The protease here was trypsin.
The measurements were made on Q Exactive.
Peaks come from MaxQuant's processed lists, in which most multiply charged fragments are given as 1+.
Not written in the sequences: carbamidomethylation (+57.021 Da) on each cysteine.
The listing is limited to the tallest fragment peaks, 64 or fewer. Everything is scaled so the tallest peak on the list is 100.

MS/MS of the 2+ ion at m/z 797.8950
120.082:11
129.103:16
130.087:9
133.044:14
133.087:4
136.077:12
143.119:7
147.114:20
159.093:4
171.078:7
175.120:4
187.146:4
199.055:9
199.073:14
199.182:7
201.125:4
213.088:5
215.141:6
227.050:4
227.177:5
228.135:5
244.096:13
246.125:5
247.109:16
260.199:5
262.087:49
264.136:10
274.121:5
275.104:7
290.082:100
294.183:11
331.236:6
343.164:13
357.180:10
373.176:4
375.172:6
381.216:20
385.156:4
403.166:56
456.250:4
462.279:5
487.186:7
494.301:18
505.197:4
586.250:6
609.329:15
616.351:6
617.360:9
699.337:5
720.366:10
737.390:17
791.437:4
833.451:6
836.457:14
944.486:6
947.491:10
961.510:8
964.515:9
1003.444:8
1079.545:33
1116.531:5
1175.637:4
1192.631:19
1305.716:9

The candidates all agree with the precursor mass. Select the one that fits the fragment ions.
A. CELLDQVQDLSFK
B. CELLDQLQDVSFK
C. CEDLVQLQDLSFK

Answer: A
Per candidate, the matched b and y ions number 13 for A, 10 for B and 8 for C.

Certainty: 99%
Annotation:
m/z 120.08: imm F
m/z 129.10: y1-H2O
m/z 130.09: y1-NH3
m/z 133.04: a1
m/z 147.11: y1
m/z 199.18: internal LL-CO
m/z 201.13: internal LS
m/z 227.18: internal LL
m/z 228.14: internal QV
m/z 244.10: internal DQ
m/z 262.09: a2
m/z 290.08: b2
m/z 294.18: y2
m/z 343.16: internal DQV
m/z 357.18: internal LDQ
m/z 375.17: a3
m/z 381.22: y3
m/z 385.16: b3-H2O
m/z 403.17: b3
m/z 456.25: internal LDQV
m/z 494.30: y4
m/z 609.33: y5
m/z 720.37: y6-NH3
m/z 737.39: y6
m/z 836.46: y7
m/z 947.49: y8-NH3
m/z 964.52: y8
m/z 1079.55: y9
m/z 1192.63: y10
m/z 1305.72: y11